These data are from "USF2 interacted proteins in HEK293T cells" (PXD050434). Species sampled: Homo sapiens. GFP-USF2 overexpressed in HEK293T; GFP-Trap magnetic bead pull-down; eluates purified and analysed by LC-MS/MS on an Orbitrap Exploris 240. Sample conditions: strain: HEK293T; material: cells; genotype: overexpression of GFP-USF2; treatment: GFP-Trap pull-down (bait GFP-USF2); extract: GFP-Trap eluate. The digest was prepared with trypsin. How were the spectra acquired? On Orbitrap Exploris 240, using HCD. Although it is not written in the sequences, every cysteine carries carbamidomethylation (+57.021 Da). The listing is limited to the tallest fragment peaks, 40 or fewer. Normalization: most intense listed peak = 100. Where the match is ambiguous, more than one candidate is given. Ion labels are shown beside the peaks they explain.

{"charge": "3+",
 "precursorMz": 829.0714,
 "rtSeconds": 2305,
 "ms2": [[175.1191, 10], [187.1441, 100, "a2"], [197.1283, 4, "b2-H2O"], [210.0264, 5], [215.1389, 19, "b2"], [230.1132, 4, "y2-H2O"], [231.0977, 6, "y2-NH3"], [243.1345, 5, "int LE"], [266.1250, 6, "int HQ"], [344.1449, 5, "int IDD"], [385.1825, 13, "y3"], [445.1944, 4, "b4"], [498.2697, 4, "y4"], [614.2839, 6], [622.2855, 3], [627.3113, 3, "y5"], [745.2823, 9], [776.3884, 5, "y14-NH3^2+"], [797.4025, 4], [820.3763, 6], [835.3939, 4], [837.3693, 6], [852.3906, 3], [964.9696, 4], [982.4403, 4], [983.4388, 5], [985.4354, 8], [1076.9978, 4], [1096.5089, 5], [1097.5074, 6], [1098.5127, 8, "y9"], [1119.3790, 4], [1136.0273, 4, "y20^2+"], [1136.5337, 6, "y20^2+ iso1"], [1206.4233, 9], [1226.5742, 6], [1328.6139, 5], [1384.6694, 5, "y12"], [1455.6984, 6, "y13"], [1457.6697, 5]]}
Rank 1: TIDDLEETLASAKEENVEIHQT (fairly confident)
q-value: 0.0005
Neutral mass: 2484.192 Da
Residues whose order the peaks leave open: T1-I2, L5-L9, S11-K13, E14-V17, H20-T22